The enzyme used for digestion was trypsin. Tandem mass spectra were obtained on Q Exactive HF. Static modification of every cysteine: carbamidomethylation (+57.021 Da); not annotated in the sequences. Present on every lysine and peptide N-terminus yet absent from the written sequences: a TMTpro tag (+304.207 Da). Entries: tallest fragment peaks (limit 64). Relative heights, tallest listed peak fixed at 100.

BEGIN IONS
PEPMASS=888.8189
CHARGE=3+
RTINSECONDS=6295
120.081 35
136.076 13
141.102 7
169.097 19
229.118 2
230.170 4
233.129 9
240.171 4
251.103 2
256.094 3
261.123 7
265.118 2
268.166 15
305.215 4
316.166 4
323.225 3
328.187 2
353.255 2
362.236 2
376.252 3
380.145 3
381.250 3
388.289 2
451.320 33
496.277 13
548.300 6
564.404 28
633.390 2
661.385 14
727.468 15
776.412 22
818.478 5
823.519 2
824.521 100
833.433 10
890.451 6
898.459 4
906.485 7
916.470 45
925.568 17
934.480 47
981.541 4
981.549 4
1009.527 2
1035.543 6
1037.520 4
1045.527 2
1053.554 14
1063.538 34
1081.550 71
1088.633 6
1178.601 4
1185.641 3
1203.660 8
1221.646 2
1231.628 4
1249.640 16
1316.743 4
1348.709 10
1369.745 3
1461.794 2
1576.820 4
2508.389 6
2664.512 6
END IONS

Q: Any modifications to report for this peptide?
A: No modification to report.

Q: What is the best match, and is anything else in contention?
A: GEGLDGTFPAVIDYTPYLK (99%)

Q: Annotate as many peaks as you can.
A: 824.521 [y4] | 1081.550 [b8] | 934.480 [b7] | 916.470 [b7-H2O] | 120.081 [immonium F] | 1063.538 [b8-H2O] | 451.320 [y1] | 564.404 [y2] | 776.412 [b5] | 169.097 [int PA] | 925.568 [y5] | 1249.640 [b10] | 727.468 [y3] | 268.166 [int PAV] | 1053.554 [a8] | 661.385 [b4] | 496.277 [int PAVID] | 136.076 [immonium Y] | 833.433 [b6] | 1348.709 [b11] | 233.129 [int PY-CO] | 1203.660 [y7] | 906.485 [a7] | 141.102 [int PA-CO] | 261.123 [int PY] | 548.300 [b3] | 1088.633 [y6] | 1316.743 [y8] | 1178.601 [b9] | 305.215 [tag ion] | 316.166 [int FPA] | 1576.820 [b13] | 1231.628 [b10-H2O] | 380.145 [int DYT] | 1185.641 [y7-H2O] | 381.250 [int PAVI] | 1221.646 [a10] | 328.187 [int VID] | 633.390 [a4] | 362.236 [b1] | 229.118 [int LD] | 1461.794 [b12] | 265.118 [int YT]